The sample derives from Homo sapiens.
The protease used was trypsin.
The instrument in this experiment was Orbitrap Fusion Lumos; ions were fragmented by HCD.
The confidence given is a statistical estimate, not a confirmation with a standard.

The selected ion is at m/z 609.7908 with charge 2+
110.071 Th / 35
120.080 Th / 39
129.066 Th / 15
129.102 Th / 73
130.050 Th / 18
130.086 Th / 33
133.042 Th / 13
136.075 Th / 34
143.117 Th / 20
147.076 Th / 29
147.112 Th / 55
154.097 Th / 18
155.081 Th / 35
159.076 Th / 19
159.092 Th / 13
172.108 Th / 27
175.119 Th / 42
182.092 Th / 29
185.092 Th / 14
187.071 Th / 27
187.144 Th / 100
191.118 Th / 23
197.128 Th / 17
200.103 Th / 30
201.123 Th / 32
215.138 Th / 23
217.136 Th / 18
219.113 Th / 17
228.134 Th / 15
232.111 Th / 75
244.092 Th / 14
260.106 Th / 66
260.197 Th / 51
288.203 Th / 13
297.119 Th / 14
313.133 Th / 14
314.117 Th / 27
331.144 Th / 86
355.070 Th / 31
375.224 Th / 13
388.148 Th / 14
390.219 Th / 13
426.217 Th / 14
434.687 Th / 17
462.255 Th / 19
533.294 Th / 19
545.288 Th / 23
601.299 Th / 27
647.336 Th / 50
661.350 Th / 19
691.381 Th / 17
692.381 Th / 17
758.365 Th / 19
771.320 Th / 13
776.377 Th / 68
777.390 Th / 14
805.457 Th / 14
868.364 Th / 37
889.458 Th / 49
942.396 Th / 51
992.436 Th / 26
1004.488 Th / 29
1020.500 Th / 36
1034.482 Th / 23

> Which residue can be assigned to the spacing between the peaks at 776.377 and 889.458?
A residue mass of 113.084, that of leucine or isoleucine (L/I), matches the observed gap of 113.081.

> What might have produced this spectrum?
[-17.0265]-QAM[+15.9949]LENASDIK (0.99)

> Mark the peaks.
y1-H2O (129.102), y7 (776.377), y1 (147.112), y2 (260.197), y6 (647.336), y8 (889.458), a2 (155.081), y1-NH3 (130.086), y4 (462.255), y5 (533.294), y7-H2O (758.365), int NASD (388.148), y3 (375.224)

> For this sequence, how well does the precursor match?
The calculated m/z equals 609.7872; accordingly, the error equals +5.9 ppm.

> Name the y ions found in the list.
y1, y2, y3, y4, y5, y6, y7 and y8.

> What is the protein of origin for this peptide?
ATP-binding cassette sub-family F member 1 (ABCF1, Q8NE71), residues 295 to 305.